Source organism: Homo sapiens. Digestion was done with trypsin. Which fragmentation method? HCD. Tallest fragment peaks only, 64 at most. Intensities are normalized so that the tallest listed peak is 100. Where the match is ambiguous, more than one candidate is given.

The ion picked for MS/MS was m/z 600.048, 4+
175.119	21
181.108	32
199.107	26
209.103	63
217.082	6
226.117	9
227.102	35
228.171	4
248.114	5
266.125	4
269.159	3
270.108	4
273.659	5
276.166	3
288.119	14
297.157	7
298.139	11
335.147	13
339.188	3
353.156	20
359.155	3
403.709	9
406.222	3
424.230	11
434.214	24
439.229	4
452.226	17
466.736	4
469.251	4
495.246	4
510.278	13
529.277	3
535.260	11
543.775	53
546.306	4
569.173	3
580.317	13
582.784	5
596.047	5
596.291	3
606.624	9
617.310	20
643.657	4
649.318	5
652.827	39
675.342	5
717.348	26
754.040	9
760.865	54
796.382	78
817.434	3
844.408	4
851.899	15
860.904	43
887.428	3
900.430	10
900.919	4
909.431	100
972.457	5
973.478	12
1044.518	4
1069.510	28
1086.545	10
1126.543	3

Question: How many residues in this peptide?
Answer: It has 22 residues.

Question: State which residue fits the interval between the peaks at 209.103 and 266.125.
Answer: The gap comes to 57.022. The residue that fits is glycine (G), residue mass 57.021.

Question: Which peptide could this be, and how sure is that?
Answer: HAGSVKPEASEAFPGAWENRTR
Confidence: confident, 99%

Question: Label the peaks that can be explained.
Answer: y1+ (175.119), a2+ (181.108), internal PE-CO (199.107), b2+ (209.103), internal SE (217.082), internal PGA (226.117), internal PE (227.102), internal VK (228.171), b3-H2O+ (248.114), b3+ (266.125), internal EAS-H2O (270.108), y4++ (273.659), y2+ (276.166), internal EAS (288.119), internal PEA (298.139), b4-H2O+ (335.147), b7++ (339.188), b4+ (353.156), internal ASEA (359.155), b8++ (403.709), a5+ (424.230), b5-H2O+ (434.214), b9++ (439.229), b5+ (452.226), y7++ (466.736), y8++ (495.246), y4-NH3+ (529.277), y9-NH3++ (535.260), y9++ (543.775), y4+ (546.306), b6+ (580.317), b12++ (582.784), y16+++ (606.624), y10++ (617.310), y17+++ (649.318), y11++ (652.827), y12++ (717.348), y21+++ (754.040), y13++ (760.865), y14++ (796.382), y6-NH3+ (844.408), y15-H2O++ (851.899), y15++ (860.904), y16-H2O++ (900.430), y16-NH3++ (900.919), y16++ (909.431), y8-NH3+ (972.457), y17++ (973.478), y9-NH3+ (1069.510), y9+ (1086.545)

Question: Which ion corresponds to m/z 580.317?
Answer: For m/z 580.317, the assignment is b6+: the first 6 residues (HAGSVK), charge 1+.

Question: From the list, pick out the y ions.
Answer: y1, y2, y4, y7, y8, y9, y10, y11, y12, y13, y14, y15, y16, y17 and y21.

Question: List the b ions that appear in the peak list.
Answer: b2, b3, b4, b5, b6, b7, b8, b9 and b12.